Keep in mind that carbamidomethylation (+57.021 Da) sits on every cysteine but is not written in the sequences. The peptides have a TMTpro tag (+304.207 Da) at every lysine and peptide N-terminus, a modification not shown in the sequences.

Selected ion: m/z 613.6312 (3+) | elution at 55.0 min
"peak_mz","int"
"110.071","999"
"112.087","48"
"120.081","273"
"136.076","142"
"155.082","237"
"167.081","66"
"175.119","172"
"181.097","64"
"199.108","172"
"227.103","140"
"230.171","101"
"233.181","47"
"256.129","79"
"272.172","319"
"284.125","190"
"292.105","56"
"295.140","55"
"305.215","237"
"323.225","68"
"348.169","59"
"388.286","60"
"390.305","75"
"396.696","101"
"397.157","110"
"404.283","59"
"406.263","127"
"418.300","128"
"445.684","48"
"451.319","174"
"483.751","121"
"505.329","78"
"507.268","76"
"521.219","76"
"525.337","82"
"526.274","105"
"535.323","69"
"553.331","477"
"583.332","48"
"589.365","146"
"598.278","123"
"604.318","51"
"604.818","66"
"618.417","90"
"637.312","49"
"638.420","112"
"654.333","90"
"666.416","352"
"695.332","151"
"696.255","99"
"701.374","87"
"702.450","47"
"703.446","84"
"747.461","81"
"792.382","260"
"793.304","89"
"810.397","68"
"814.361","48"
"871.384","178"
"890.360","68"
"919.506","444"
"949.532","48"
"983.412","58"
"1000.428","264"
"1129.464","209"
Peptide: TFLPGEPPPCS[Phospho]PR (99%)
Formula: C73[13C]7H125N18[15N]2O25PS | Theoretical neutral mass: 1837.8759 Da | Error: -2.2 ppm | Cleavages seen: 8 of 12 | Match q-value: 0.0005 | From protein: BAH and coiled-coil domain-containing protein 1 (BAHCC1, Q9P281) | Precursor neutral mass: 1837.872 Da
Labelled peaks: y1 = 175.119, y2 = 272.172, y5 = 696.255, y6 = 793.304, y6++ = 397.157, y7 = 890.360, y7++ = 445.684, b1 = 406.263, b2 = 553.331, b3 = 666.416, b6 = 949.532, y5-H3PO4 = 598.278, y6-H3PO4 = 695.332, y6-H3PO4++ = 348.169, y7-H3PO4 = 792.382, y7-H3PO4++ = 396.696, b2-H2O = 535.323, a2 = 525.337, a3 = 638.420, int PGE = 284.125, immonium R-NH3 = 112.087, immonium F = 120.081, tag ion = 305.215

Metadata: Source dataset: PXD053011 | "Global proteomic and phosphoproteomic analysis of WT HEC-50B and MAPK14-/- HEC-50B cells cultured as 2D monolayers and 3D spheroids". Sample organism: Homo sapiens. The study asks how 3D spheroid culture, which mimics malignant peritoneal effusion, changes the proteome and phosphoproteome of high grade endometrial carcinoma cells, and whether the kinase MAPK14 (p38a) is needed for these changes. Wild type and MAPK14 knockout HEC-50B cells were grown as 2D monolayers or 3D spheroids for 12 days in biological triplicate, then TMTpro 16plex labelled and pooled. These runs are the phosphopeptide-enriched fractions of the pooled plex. Cleavage enzyme: trypsin. How were the spectra acquired? On Orbitrap Exploris 480, using HCD.